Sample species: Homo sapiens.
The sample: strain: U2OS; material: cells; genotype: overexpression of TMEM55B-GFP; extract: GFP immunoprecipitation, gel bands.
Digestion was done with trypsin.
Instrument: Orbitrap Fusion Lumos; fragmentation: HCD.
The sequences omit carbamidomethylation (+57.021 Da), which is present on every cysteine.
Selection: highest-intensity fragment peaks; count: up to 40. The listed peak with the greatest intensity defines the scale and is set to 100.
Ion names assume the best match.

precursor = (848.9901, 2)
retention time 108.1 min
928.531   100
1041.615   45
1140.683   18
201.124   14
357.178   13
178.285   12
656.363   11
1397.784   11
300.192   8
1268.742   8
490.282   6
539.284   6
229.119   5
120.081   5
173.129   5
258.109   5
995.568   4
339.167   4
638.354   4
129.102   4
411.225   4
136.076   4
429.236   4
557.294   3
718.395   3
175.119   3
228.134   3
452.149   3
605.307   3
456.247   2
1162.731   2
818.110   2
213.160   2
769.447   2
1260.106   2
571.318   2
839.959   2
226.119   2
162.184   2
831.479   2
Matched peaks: 928.53 (y8), 1041.62 (y9), 1140.68 (y10), 201.12 (b2), 357.18 (int. VEQ), 656.36 (b6), 1397.78 (y12), 300.19 (b3), 1268.74 (y11), 490.28 (y4), 539.28 (b5-H2O), 229.12 (int. VE), 173.13 (a2), 258.11 (int. EQ), 339.17 (int. VEQ-H2O), 638.35 (b6-H2O), 411.23 (b4-H2O), 429.24 (b4), 557.29 (b5), 718.40 (y6), 175.12 (y1), 228.13 (int. QV), 605.31 (y5), 456.25 (int. VEQV), 213.16 (int. LV), 769.45 (b7), 831.48 (y7)
Best hit: SLVEQVIPIIDLMAR (secure)
Modifications: none; Formula: C76H133N19O22S; Precursor error: +3.7 ppm; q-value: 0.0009; Protein: Ankyrin repeat domain-containing protein 13A (ANKRD13A, Q8IZ07); Residues whose order the peaks leave open: S1-L2, L12-A14